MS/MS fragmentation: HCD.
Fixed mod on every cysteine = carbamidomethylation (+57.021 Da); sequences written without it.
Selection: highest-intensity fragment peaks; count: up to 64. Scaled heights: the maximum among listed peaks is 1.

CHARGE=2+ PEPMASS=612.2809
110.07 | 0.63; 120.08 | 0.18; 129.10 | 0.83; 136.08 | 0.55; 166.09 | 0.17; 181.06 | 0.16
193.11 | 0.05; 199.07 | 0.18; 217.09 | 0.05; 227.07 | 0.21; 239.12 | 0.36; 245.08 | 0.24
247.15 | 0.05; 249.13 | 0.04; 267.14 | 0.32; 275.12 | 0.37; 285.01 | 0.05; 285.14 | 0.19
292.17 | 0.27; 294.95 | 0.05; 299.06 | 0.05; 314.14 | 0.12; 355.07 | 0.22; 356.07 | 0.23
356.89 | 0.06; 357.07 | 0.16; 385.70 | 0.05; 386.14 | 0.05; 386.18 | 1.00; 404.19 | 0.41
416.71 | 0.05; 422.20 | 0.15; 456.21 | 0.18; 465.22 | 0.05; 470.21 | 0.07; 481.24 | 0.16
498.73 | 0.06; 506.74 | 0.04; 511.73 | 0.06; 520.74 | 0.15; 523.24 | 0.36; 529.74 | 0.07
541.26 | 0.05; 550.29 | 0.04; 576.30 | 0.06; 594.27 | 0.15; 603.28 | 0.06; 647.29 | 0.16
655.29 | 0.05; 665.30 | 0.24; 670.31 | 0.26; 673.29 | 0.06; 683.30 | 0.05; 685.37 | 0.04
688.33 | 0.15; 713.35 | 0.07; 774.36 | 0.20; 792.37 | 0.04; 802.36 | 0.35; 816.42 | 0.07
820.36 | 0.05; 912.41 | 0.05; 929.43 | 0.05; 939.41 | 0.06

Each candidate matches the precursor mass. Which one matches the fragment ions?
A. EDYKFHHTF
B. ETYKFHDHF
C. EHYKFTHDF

A, namely EDYKFHHTF. Totals of matched b and y ions: 10 for A, 2 for B and 2 for C.

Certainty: secure, 99%
Matched peaks:
110.07: Imm-H
120.08: Imm-F
136.08: Imm-Y
166.09: y1
217.09: a2
227.07: b2-H2O
239.12: HT internal
245.08: b2
249.13: y2-H2O
267.14: y2
275.12: HH internal
285.14: FH internal
292.17: YK internal
386.18: y3-H2O
404.19: y3
422.20: FHH internal
470.21: b7-H2O^2
481.24: y7-H2O^2
520.74: b8-H2O^2
523.24: y4-H2O
529.74: b8^2
541.26: y4
550.29: KFHH internal
576.30: YKFH internal
603.28: prec-H2O^2
665.30: b5-H2O
670.31: y5-H2O
683.30: b5
688.33: y5
792.37: a6
802.36: b6-H2O
816.42: y6
820.36: b6
939.41: b7-H2O